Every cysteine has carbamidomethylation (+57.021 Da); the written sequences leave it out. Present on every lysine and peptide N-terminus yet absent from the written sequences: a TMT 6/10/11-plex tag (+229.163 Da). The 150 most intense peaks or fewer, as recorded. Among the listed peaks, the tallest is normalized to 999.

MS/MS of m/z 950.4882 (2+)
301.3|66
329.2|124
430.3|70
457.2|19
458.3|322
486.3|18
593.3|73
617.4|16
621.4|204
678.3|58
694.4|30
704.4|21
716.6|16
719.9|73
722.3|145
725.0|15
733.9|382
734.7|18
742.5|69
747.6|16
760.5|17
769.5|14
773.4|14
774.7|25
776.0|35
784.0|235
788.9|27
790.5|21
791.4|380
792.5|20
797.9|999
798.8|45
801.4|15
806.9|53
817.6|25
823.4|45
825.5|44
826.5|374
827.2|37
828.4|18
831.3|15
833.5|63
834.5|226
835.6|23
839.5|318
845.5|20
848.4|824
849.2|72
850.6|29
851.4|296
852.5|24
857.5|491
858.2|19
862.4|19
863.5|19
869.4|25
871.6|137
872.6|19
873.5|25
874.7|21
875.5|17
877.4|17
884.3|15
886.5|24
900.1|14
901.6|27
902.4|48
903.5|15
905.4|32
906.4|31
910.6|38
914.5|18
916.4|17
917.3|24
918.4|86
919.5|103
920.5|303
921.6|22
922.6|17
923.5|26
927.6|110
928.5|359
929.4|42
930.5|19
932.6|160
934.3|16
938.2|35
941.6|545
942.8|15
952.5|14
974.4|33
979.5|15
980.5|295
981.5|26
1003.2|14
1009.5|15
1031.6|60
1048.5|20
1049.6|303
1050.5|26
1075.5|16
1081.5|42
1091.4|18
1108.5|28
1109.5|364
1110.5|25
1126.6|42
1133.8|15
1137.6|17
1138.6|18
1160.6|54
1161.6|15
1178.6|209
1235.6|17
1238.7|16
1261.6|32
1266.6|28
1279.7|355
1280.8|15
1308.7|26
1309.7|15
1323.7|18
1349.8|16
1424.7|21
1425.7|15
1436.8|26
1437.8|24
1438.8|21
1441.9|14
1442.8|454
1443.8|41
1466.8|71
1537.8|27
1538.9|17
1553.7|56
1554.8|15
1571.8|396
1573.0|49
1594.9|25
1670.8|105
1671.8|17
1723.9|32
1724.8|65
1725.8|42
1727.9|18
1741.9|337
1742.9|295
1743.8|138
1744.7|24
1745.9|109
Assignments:
- b9^2+, 797.9
- b10^2+, 848.4
- parent-18^2+, 941.6
- y9, 1442.8
- y10, 1571.8
- b8^2+, 733.9
- y4, 791.4
- b7, 1109.5
- y8, 1279.7
- b2, 458.3
- y5, 920.5
- y6, 1049.6
- b5, 851.4
- b6, 980.5
- y7, 1178.6
- b3, 621.4
- b4, 722.3
- b1, 329.2
- a3, 593.3
- b8, 1466.8
- a2, 430.3
- a1, 301.3
- b5-18, 833.5
- y6-18, 1031.6
- y10-18, 1553.7
- y7-18, 1160.6
- y10 isotope, 1573.0
- y5-18, 902.4
- a5, 823.4
- a7, 1081.5
- y9 isotope, 1443.8
- y8-18, 1261.6
- a4, 694.4
- y6 isotope, 1050.5
- b6 isotope, 981.5
- b7 isotope, 1110.5
- b9, 1594.9
- b5 isotope, 852.5
- y5 isotope, 921.6
- y9-18, 1424.7
- b4-18, 704.4
- y4 isotope, 792.5
- y8 isotope, 1280.8
Candidates, best first:
  VEYTEEEKQTW, probability 0.99
Mods: only the fixed ones; Precursor mass error: -2.6 ppm; Cleavages seen: 10 of 10; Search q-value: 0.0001; Neutral mass: 1898.962 Da; Specificity: one end was not made by the enzyme; Residues whose order the peaks leave open: none

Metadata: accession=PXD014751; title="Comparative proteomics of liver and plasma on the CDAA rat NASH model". Source organism: Rattus norvegicus. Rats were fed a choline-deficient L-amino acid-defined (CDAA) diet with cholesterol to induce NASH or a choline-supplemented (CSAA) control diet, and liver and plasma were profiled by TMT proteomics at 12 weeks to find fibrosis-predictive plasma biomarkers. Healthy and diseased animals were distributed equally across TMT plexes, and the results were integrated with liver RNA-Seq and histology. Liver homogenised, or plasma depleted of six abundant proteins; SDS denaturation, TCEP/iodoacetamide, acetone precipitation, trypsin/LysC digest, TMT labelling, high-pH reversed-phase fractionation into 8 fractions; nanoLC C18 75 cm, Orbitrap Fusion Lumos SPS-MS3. Conditions of this sample: strain: Han Wistar (RjHan:WI); time: 12 weeks on diet; diet: CDAA and CSAA animals mixed in one TMT plex. Digestion enzyme: trypsin. Precursors were fragmented using CID; instrument: Orbitrap Fusion Lumos. Low-resolution MS/MS; allow 0.5 m/z on fragment masses.